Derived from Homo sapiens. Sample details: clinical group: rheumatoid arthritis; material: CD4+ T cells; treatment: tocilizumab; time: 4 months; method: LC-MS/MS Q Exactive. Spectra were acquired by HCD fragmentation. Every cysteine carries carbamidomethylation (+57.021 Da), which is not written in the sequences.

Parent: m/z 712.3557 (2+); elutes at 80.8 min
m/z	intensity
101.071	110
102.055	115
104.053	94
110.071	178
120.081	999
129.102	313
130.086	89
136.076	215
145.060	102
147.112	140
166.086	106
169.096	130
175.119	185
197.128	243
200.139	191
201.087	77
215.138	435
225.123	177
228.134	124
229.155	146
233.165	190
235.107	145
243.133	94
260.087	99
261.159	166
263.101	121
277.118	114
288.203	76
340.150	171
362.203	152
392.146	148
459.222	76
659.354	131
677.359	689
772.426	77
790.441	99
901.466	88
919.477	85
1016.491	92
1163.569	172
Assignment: ELDFEIPAFSQK (99%)
Modified residues: none | Theoretical neutral mass: 1422.7031 Da | Precursor error: -4.4 ppm | From protein: Zinc finger protein ZPR1 (ZPR1, O75312) | Observed mass: 1422.697 Da | Stretches of unproven order: E1-L2, D3-F4, P7-F9, S10-Q11
Ions assigned: immonium F (120.081); y6 (677.359); a2 (215.138); y1-H2O (129.102); b2-H2O (225.123); y10-H2O (1163.569); b3-H2O (340.150); y3 (362.203); DFE internal (392.146); FS internal (235.107); y1 (147.112); y6-H2O (659.354); PA internal (169.096); DF internal (263.101); a1 (102.055); FE internal (277.118); immonium Q (101.071); y7 (790.441); b2 (243.133); y1-NH3 (130.086); y8-H2O (901.466); y8 (919.477); y7-H2O (772.426)